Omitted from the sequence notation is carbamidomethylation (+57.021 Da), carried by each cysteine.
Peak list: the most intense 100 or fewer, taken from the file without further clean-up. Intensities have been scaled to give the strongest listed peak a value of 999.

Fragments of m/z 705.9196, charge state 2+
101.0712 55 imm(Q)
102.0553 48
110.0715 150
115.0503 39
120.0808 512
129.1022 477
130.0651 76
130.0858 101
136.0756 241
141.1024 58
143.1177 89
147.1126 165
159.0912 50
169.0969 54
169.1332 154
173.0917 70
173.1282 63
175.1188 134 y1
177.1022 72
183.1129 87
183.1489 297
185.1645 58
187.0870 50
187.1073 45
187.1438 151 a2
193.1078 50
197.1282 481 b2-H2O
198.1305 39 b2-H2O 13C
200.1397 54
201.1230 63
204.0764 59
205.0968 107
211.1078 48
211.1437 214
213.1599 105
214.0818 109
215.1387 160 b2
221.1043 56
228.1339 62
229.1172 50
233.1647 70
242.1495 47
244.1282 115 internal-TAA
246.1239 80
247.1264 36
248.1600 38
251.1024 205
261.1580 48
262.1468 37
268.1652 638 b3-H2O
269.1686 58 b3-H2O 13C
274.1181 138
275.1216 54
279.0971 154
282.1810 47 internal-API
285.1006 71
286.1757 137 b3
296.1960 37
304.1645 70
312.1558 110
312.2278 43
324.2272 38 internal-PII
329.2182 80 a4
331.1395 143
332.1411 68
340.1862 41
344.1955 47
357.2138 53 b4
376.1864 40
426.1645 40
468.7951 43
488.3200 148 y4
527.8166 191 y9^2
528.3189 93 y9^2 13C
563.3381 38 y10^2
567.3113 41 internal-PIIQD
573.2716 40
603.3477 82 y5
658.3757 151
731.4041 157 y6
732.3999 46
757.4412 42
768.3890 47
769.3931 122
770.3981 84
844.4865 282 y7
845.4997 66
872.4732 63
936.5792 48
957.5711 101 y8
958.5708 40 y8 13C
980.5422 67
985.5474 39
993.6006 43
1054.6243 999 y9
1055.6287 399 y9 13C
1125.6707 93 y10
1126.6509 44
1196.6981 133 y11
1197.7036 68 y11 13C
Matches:
* LTAAPIIQDILSR, 0.99
Mods: none; Chemical formula: C63H111N17O19; Calculated mass: 1409.8242 Da; Precursor mass error: +0.3 ppm; Share of listed intensity explained: 44%; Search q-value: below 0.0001; Taxon: Phaeodactylum tricornutum; Neutral mass: 1409.825 Da

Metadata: The sample is from Phaeodactylum tricornutum. The sample: material: cells. For digestion, trypsin was used. Spectra from Q Exactive Plus.